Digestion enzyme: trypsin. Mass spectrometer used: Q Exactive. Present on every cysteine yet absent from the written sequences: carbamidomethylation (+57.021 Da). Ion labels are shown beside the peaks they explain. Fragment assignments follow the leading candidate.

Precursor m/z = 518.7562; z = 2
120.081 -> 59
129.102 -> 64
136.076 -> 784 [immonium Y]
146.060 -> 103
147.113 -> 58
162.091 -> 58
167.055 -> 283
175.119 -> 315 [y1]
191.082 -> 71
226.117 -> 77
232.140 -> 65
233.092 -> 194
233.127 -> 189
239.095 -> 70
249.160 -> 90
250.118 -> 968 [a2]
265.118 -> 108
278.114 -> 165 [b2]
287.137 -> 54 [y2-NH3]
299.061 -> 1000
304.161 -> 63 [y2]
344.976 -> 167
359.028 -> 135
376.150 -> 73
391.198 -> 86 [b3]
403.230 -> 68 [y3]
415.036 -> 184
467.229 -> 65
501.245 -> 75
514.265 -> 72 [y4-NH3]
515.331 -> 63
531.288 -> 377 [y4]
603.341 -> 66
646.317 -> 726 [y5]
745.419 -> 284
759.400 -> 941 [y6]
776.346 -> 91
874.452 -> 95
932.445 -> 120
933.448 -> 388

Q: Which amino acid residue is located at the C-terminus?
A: R = arginine.

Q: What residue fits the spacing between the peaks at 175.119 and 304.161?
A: The residue mass of glutamate (E) is 129.043, which matches the gap of 129.042.

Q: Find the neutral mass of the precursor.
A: That works out to 1035.498 Da: (m/z − 1.00728) × 2.

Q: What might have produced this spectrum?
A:
#1 NYLDQVER | 0.99

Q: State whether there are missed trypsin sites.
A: There are none.